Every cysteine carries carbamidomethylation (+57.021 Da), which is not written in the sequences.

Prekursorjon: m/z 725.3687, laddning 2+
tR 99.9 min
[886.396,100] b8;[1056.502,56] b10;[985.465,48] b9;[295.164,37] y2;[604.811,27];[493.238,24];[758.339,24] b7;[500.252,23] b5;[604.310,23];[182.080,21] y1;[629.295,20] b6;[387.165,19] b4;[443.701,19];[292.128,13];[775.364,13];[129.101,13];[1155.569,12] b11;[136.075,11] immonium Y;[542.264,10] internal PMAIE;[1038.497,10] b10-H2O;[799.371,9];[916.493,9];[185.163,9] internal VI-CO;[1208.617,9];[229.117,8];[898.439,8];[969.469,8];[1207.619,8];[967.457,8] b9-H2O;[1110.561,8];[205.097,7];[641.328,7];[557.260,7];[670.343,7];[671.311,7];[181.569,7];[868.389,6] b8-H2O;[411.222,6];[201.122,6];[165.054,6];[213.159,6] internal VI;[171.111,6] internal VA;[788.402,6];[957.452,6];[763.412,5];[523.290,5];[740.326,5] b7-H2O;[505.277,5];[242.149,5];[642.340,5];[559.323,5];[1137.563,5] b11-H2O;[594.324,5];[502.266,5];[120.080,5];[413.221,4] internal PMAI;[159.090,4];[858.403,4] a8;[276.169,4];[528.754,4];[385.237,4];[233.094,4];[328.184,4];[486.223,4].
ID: SPMAIEEQVAVIY
Estimated confidence: firm
Competing matches: nothing close
Modified residues: none; Molecular formula: C65H104N14O21S; Monoisotopic mass: 1448.7221 Da; Bond coverage: 9 of 12; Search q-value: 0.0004; From protein: ATP synthase F(1) complex subunit alpha, mitochondrial (ATP5F1A, P25705); Residues: 477-489; Species: Homo sapiens; Observed mass: 1448.723 Da; Residues the ladder does not order: S1-A4

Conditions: Source species: Homo sapiens. Protease: chymotrypsin. Instrument = Orbitrap Eclipse; fragmentation = HCD.